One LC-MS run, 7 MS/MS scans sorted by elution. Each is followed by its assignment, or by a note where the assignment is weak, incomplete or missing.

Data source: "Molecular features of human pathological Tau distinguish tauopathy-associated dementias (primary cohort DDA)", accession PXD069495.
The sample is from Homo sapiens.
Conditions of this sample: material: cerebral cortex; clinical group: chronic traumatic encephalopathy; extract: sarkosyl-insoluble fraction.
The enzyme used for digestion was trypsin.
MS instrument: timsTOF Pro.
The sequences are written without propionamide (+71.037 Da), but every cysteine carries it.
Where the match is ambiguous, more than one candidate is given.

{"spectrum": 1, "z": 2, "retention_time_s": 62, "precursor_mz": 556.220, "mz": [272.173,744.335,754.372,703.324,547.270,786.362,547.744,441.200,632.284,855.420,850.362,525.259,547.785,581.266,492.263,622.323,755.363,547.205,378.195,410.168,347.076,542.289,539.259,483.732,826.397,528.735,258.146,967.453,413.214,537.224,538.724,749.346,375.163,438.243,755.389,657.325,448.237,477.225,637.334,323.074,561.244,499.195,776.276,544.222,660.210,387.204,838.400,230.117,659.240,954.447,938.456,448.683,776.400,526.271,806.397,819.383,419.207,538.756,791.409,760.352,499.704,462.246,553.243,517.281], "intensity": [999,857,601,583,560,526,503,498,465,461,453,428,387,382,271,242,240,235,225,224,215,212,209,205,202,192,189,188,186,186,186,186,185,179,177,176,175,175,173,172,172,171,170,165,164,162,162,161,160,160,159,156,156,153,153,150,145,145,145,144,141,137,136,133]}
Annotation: 272.173 is y2 | 387.204 is y3 | 561.244 is y4 | 632.284 is y5 | 703.324 is y6 | 499.195 is y8++ | 544.222 is y4-NH3 | 547.205 is parent-H2O++
Proposed peptides:
1) NMM[Dioxidation]AACDPR | 75%
2) NM[Dioxidation]MAACDPR | 15%
The peaks do not settle the modification site.
Observed mass: 1110.425 Da

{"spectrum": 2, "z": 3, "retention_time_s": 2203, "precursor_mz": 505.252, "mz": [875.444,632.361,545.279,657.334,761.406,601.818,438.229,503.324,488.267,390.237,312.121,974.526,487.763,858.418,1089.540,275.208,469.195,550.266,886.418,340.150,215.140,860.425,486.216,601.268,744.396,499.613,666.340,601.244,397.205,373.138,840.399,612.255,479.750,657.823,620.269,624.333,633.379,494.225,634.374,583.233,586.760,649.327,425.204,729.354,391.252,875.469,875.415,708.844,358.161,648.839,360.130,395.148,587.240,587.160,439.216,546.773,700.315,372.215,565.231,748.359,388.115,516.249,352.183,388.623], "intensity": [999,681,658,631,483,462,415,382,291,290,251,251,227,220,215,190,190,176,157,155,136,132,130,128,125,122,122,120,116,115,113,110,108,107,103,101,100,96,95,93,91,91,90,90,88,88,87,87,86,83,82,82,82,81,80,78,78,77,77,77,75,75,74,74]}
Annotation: 275.208 is y2 | 390.237 is y3 | 503.324 is y4 | 632.361 is y5 | 761.406 is y6 | 875.444 is y7 | 438.229 is y7++ | 974.526 is y8 | 487.763 is y8++ | 1089.540 is y9 | 545.279 is y9++ | 601.818 is y10++ | 657.334 is y11++ | 312.121 is b3 | 425.204 is b4 | 858.418 is y7-NH3 | 340.150 is internal E[Dehydrated]LD | 358.161 is internal ELD | 373.138 is internal NEE
Proposed peptides:
1) EAE[Dehydrated]LDVNEELDKK | 50%
2) E[Dehydrated]AELDVNEELDKK | 40%
The peaks do not settle the modification site.
Protein: Platelet-activating factor acetylhydrolase IB subunit beta (PAFAH1B1, P43034); Position in protein: 34-46; Observed mass: 1512.734 Da

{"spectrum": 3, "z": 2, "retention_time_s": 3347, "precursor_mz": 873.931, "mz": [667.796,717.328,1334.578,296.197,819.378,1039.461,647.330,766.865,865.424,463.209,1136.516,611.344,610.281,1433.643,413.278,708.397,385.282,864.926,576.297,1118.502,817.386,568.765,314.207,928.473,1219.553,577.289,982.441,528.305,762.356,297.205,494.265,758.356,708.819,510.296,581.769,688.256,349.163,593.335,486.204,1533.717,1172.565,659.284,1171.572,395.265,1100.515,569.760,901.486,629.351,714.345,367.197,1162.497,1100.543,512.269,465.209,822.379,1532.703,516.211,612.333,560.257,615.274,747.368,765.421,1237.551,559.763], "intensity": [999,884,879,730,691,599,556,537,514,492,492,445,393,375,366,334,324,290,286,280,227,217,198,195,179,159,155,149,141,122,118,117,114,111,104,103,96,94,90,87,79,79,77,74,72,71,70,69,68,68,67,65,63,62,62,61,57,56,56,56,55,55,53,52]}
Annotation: 349.163 is y2 | 463.209 is y3 | 576.297 is y4 | 647.330 is y5 | 762.356 is y6 | 819.378 is y7 | 982.441 is y8 | 1039.461 is y9 | 1136.516 is y10 | 568.765 is y10++ | 1219.553 is y11 | 610.281 is y11++ | 1334.578 is y12 | 667.796 is y12++ | 1433.643 is y13 | 717.328 is y13++ | 1532.703 is y14 | 766.865 is y14++ | 817.386 is y15++ | 314.207 is b3 | 413.278 is b4 | 528.305 is b5 | 611.344 is b6 | 708.397 is b7 | 765.421 is b8 | 928.473 is b9 | 1100.515 is b11 | 1171.572 is b12 | 1118.502 is y10-H2O | 559.763 is y10-H2O++ | 560.257 is y10-NH3++ | 659.284 is y12-NH3++ | 708.819 is y13-NH3++ | 758.356 is y14-NH3++ | 296.197 is b3-H2O | 395.265 is b4-H2O | 510.296 is b5-H2O | 593.335 is b6-H2O | 385.282 is a4 | 864.926 is parent-H2O++ | 865.424 is parent-NH3++ | 1172.565 is b12 iso1 | 1533.717 is y14 iso1
Proposed peptides:
1) LTVVDT[Dehydrated]PGYGDAINCR | 90%
Formula: C75H119N21O25S; Calculated monoisotopic mass: 1745.8407 Da; Protein: Septin-2 (SEPTIN2, Q15019); Position in protein: 97-112; Observed mass: 1745.847 Da

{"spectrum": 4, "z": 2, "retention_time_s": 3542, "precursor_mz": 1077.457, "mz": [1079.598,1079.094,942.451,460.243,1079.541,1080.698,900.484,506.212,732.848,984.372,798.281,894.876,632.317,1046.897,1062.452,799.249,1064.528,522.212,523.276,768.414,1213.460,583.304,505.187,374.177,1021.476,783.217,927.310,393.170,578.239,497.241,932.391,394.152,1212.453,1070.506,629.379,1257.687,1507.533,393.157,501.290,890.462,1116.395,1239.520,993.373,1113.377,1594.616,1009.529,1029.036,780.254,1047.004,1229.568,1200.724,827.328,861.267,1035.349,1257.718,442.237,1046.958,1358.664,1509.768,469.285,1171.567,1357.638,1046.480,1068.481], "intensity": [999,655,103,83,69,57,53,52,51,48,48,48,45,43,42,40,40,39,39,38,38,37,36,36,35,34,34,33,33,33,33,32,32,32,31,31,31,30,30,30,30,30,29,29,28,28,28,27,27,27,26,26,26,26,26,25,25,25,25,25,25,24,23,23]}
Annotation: 460.243 is y4 | 632.317 is y6 | 942.451 is y8 | 393.157 is b3 | 798.281 is b6 | 927.310 is b7 | 1113.377 is b9 | 1212.453 is b10 | 442.237 is y4-H2O | 780.254 is b6-H2O | 1213.460 is b10 iso1
Proposed peptides:
1) CFAEEM[Oxidation]EGEVFYATSPEK | 85%
Formula: C94H136N20O34S2; Calculated monoisotopic mass: 2152.8969 Da; Protein: Aggrecan core protein (ACAN, P16112); Position in protein: 246-263; Observed mass: 2152.899 Da

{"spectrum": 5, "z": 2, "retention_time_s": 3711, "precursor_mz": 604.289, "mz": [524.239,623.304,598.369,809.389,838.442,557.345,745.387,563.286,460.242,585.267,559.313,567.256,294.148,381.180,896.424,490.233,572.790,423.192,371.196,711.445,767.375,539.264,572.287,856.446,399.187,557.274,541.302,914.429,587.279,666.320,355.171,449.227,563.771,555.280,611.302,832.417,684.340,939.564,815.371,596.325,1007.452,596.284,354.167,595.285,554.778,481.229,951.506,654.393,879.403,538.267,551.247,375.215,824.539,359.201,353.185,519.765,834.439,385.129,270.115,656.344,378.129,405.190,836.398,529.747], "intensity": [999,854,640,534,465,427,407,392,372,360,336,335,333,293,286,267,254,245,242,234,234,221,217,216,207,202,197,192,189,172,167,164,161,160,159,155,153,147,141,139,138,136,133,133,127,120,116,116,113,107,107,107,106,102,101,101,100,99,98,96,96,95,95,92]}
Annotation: 294.148 is y2 | 423.192 is y3 | 524.239 is y4 | 623.304 is y5 | 809.389 is y6 | 896.424 is y7 | 490.233 is y8++ | 399.187 is b4 | 585.267 is b5 | 684.340 is b6 | 914.429 is b8 | 460.242 is y4-CH4SO | 559.313 is y5-CH4SO | 745.387 is y6-CH4SO | 832.417 is y7-CH4SO | 879.403 is y7-NH3 | 481.229 is y8-H2O++ | 538.267 is y9-NH3++ | 381.180 is b4-H2O | 567.256 is b5-H2O | 666.320 is b6-H2O | 767.375 is b7-H2O | 371.196 is a4 | 557.274 is a5 | 656.344 is a6 | 572.287 is parent-CH4SO++ | 595.285 is parent-H2O++ | 572.790 is parent-CH4SO++ iso1
Proposed peptides:
1) DLT[Dehydrated]SWVTEM[Oxidation]K | 75%
2) D[Dehydrated]LTSWVTEM[Oxidation]K | 10%
The peaks do not settle the modification site.
Protein: Spectrin alpha chain, non-erythrocytic 1 (SPTAN1, Q13813); Position in protein: 372-381; Observed mass: 1206.563 Da

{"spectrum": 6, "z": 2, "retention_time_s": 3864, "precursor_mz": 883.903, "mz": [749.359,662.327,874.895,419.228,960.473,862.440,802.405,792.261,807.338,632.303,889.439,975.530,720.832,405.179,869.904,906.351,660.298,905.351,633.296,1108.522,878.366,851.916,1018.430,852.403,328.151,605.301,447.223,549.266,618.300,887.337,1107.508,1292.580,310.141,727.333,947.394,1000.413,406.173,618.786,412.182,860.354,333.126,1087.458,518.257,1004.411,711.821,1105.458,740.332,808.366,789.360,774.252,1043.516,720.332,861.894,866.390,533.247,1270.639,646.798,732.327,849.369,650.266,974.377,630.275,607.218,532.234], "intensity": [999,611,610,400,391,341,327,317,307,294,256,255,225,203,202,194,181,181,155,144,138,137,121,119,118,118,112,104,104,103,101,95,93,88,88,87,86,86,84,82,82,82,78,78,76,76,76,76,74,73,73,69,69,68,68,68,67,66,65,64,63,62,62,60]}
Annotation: 405.179 is y3 | 518.257 is y4 | 632.303 is y5 | 802.405 is y7 | 889.439 is y8 | 960.473 is y9 | 807.338 is b7 | 878.366 is b8 | 860.354 is b8-H2O | 947.394 is b9-H2O | 1004.411 is b10-H2O | 874.895 is parent-H2O++
Proposed peptides:
1) [Formyl]-ISDFGQMASGLNIDDR | 15%
2) IS[Formyl]DFGQMASGLNIDDR | 15%
The peaks do not settle the modification site.
Observed mass: 1765.791 Da

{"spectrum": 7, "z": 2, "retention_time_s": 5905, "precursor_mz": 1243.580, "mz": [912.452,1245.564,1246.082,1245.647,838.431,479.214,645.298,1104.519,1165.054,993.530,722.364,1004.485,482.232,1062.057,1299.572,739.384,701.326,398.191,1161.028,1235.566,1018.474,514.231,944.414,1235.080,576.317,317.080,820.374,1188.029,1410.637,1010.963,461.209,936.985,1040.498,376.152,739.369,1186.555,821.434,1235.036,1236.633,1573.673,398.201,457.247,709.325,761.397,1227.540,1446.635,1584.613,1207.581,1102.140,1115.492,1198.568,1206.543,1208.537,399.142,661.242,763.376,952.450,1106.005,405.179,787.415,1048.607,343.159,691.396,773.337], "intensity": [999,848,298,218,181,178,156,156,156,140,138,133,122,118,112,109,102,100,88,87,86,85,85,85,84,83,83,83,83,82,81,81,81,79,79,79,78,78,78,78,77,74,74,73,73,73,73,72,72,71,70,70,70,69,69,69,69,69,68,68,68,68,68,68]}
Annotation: 482.232 is y4 | 645.298 is y5 | 912.452 is y8 | 1040.498 is y9 | 479.214 is b4 | 739.369 is b6 | 838.431 is b7 | 461.209 is b4-H2O
Proposed peptides:
1) DYSLFLVDTEDFQPGLYYSGR isolated at M+1 | 65%
2) DYSLFLVDTEDFQ[Deamidated]PGLYYSGR | 10%
Deamidation and a 13C precursor both add about 1 Da.
Observed mass: 2485.145 Da (M+1 peak)